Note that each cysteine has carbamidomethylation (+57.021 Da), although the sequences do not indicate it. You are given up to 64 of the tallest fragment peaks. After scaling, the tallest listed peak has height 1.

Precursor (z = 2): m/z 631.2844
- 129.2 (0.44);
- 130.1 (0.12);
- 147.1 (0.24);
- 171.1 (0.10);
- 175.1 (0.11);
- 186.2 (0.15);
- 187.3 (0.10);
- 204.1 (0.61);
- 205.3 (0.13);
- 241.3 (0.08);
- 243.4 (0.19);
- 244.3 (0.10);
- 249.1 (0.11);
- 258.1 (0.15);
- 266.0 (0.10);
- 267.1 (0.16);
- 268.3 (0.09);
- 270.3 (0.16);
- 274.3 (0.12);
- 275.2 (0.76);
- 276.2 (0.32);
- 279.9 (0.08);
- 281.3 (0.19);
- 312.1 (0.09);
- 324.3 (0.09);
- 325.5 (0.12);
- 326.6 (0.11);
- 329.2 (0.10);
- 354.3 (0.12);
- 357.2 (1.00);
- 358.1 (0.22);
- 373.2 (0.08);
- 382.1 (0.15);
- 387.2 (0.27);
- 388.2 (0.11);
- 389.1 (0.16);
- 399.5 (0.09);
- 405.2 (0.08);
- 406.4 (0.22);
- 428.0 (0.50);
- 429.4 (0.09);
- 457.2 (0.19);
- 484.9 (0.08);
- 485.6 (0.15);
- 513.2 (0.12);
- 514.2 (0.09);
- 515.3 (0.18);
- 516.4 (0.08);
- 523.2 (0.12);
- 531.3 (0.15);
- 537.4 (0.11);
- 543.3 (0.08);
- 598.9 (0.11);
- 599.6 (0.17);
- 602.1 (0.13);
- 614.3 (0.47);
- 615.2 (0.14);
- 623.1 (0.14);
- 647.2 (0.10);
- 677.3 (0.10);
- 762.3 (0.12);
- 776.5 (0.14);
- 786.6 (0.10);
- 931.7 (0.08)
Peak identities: y1-H2O at 129.2, y1 at 147.1, b2 at 186.2, y2 at 276.2, y3-H2O at 387.2, y3 at 405.2, b5 or b11++ at 429.4, b7 at 543.3, b8 at 614.3, b8 isotope at 615.2, y8 at 776.5
ID: KGGGEGGAGADEEK
Reliability: firm, 99%
Not ruled out: none close
Precursor error: -3.1 ppm | Explained intensity: 21% | Backbone bonds with an ion: 7 of 13 | Protein: Inhibin beta A chain (INHBA, P08476) | Neutral mass: 1260.554 Da

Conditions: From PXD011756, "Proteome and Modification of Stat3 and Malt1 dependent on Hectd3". Organism of origin: Homo sapiens. Conditions of this sample: strain: HEK293T; material: cells; treatment: no Hectd3 co-transfection; bait: Flag-Stat3 with HA-ubiquitin; extract: anti-Flag immunoprecipitation. Digestion enzyme: trypsin. Instrument: LTQ FT; fragmentation: HCD. Fragment m/z values are accurate only to about 0.5.